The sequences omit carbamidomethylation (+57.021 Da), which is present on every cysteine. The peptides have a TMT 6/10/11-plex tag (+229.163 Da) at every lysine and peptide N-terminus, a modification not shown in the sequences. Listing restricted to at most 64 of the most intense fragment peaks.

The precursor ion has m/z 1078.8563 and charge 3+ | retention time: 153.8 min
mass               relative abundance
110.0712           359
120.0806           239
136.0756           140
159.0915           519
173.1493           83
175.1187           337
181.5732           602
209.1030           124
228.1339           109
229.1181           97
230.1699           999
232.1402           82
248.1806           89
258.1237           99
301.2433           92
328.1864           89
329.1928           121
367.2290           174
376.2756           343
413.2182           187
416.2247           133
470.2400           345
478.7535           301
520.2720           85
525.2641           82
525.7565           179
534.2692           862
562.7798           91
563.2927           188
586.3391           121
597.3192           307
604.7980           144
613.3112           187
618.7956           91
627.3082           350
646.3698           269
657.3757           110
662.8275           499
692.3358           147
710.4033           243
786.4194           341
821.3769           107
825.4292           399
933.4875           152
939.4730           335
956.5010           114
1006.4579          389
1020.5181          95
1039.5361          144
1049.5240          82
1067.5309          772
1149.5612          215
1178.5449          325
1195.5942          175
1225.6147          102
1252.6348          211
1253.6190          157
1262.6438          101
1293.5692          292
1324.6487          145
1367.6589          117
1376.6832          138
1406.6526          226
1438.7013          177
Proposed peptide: HTEIDNQWAILDVLDTAGQEEFSAM(ox)R - 0.90
Modified residues: oxidation on M25
Molecular formula: C137[13C]4H217N36[15N]O48S
Theoretical neutral mass: 3233.5502 Da
Mass error: -1.0 ppm
Intensity explained: 68%
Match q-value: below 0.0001
From protein: Ras-related protein M-Ras (Mras, O08989)
Position in protein: 53-78
Neutral mass: 3233.547 Da
Residues whose order the peaks leave open: T2-E3, I10-M25
Matched peaks: 110.0712 [imm H] | 120.0806 [imm F] | 159.0915 [imm W] | 175.1187 [y1] | 229.1181 [int(ID)] | 230.1699 [intact tag] | 258.1237 [int(WA)] | 328.1864 [int(LDV)] | 329.1928 [y3-CH4SO] | 367.2290 [b1] | 413.2182 [b5^2] | 416.2247 [y4-CH4SO] | 470.2400 [b6^2] | 525.2641 [b7-H2O^2] | 525.7565 [b7-NH3^2] | 534.2692 [b7^2] | 563.2927 [y5-CH4SO] | 597.3192 [b3] | 618.7956 [b8-NH3^2] | 627.3082 [b8^2] | 662.8275 [b9^2] | 692.3358 [y6-CH4SO] | 710.4033 [b4] | 821.3769 [y7-CH4SO] | 825.4292 [b5] | 939.4730 [b6] | 1006.4579 [y9-CH4SO] | 1039.5361 [a7] | 1049.5240 [b7-H2O] | 1067.5309 [b7] | 1178.5449 [y11-CH4SO] | 1225.6147 [a8] | 1253.6190 [b8] | 1293.5692 [y12-CH4SO] | 1324.6487 [b9] | 1406.6526 [y13-CH4SO]

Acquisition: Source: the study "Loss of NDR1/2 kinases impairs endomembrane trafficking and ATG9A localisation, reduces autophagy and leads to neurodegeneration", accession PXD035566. Sample source (organism): Mus musculus. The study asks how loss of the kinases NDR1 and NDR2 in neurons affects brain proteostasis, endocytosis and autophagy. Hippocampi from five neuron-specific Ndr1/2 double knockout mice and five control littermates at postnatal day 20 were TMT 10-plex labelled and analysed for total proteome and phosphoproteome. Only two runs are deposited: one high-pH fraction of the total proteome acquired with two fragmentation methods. The sample: strain: C57BL/6J background; material: hippocampus; time: postnatal day 20; extract: total proteome (phospho-enrichment flow-through), high-pH reversed-phase fraction; tmt mix: 5 control and 5 Ndr1/2 double knockout hippocampi; fraction: high-pH fraction 4. The sample was digested using trypsin. Fragmentation: HCD; instrument: Orbitrap Eclipse.